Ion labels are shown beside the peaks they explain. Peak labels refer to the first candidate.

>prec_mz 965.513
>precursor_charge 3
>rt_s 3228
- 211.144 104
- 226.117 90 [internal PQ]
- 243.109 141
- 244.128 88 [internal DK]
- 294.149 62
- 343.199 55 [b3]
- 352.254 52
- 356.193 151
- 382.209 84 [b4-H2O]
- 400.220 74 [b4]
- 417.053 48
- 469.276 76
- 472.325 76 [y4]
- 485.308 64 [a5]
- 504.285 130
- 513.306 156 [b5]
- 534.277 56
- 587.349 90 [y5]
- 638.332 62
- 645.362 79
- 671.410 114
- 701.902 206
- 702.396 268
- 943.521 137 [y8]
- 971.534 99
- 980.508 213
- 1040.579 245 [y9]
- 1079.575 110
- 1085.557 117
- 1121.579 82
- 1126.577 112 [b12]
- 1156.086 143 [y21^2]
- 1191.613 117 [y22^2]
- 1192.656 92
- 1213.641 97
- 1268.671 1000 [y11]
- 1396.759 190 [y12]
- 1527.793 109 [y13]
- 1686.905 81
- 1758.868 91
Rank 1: VDKGLAAEADGVQLMKPMPQLDDLLAR (fairly confident, 90%)
PTMs: none
Molecular formula: C125H212N34O40S2
Bond coverage: 12 of 26
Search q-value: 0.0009
From protein: fructose-bisphosphate aldolase (HMP0721_2278, E6MJU3)
Species: Pseudoramibacter alactolyticus
Observed mass: 2893.517 Da
Order not fixed by the main ion series: V1-K3, A7-V12, Q13-L14, P17-M18, Q20-D22, L24-R27

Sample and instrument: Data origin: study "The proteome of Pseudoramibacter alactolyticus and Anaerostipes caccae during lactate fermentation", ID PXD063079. Organisms in this study: Anaerostipes caccae and Pseudoramibacter alactolyticus. Experimental condition: material: cells; time: mid-exponential phase. Digestion was done with trypsin. Instrument and fragmentation method: Q Exactive, HCD.